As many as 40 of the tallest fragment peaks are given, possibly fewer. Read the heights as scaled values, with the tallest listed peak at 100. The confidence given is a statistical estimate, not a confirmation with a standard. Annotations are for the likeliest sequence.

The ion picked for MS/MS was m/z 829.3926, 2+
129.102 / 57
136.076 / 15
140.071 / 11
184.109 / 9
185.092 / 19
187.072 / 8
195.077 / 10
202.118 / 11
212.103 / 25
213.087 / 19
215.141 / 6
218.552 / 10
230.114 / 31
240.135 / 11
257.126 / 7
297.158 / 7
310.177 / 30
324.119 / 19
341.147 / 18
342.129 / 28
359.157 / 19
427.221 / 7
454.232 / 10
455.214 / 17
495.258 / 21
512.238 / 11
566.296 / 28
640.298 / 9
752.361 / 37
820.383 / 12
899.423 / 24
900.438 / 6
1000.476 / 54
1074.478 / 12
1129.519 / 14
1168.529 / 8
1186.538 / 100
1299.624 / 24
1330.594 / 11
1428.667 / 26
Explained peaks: y11 1186.538 | y9 1000.476 | y7 752.361 | b2 230.114 | y2 310.177 | y5 566.296 | b3-NH3 342.129 | y13 1428.667 | b2-H2O 212.103 | y8 899.423 | y12 1299.624 | y4 495.258 | b3 359.157 | b2-NH3 213.087 | b3-H2O 341.147 | b4-NH3 455.214 | Imm-Y 136.076 | y10 1129.519 | prec-H2O++ 820.383 | b10-H2O 1074.478 | b5-NH3 512.238 | b13-H2O 1330.594 | a2 202.118 | b4-H2O 454.232 | b6-H2O 640.298 | y11-H2O 1168.529 | GE internal 187.072 | AGQ internal 257.126
Match: QTELGETFGEAGQKY, very strong, 99%
Mods: none
Formula: C72H108N18O27
Theoretical neutral mass: 1656.7631 Da
Share of listed intensity explained: 78%
Cleavages seen: 10 of 14
From protein: Mediator of RNA polymerase II transcription subunit 13 (MED13, Q9UHV7)
Protein positions: 1773-1787
Protein's organism: Homo sapiens
Measured neutral mass: 1656.771 Da
Residues the ladder does not order: Q1-T2, G9-E10, G12-Q13, K14-Y15

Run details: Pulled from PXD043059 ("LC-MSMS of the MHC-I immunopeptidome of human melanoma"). The analysed material came from Homo sapiens. Sample conditions: extract: MHC class I immunoprecipitated peptides. Digestion: none; peptides measured without protease treatment. Acquired on orbitrap.